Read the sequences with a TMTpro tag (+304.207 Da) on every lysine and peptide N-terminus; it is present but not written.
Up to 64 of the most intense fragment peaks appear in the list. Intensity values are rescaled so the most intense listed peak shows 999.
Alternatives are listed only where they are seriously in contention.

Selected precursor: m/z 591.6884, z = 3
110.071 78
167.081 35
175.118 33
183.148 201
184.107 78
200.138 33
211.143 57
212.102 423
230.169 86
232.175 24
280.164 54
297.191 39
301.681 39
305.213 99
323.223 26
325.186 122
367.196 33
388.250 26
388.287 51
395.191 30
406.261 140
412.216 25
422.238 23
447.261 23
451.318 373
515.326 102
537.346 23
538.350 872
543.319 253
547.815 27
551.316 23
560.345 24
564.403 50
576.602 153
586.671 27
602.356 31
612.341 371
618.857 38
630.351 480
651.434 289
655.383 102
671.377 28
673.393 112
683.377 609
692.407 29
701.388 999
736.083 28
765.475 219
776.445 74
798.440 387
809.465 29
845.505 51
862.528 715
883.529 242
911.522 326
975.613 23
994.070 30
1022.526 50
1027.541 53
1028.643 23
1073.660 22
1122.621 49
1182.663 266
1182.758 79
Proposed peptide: THSAPLPNISK (0.99)
Elemental formula: C67[13C]14H135N17[15N]4O22; Calculated mass: 1772.0442 Da; Error: -0.4 ppm; Protein match: Cordon-bleu protein-like 1 (Cobll1, Q3UMF0); Protein positions: 1005-1015; Taxon: Mus musculus; Measured neutral mass: 1772.043 Da
Peak assignments: 451.32: y1; 538.35: y2; 651.43: y3; 765.48: y4; 862.53: y5; 975.61: y6; 406.26: b1; 543.32: b2; 630.35: b3; 701.39: b4; 798.44: b5; 911.52: b6; 1122.62: b8; 845.51: y5-NH3; 612.34: b3-H2O; 683.38: b4-H2O; 447.26: b6-H2O^2; 515.33: a2; 602.36: a3; 673.39: a4; 883.53: a6; 183.15: internal-PL-CO; 184.11: internal-PN-CO; 211.14: internal-PL; 212.10: internal-PN; 325.19: internal-LPN; 412.22: internal-PNIS; 422.24: internal-PLPN; 110.07: imm. H; 305.21: tag ion

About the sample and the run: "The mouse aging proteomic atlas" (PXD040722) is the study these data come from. Species of origin: Mus musculus. Sample details: strain: C57BL/6J; genotype: wild type; mixed in run: ages 6, 15, 24 and 30 months. Digestion protease: trypsin. Instrument for these spectra: Orbitrap Fusion Lumos.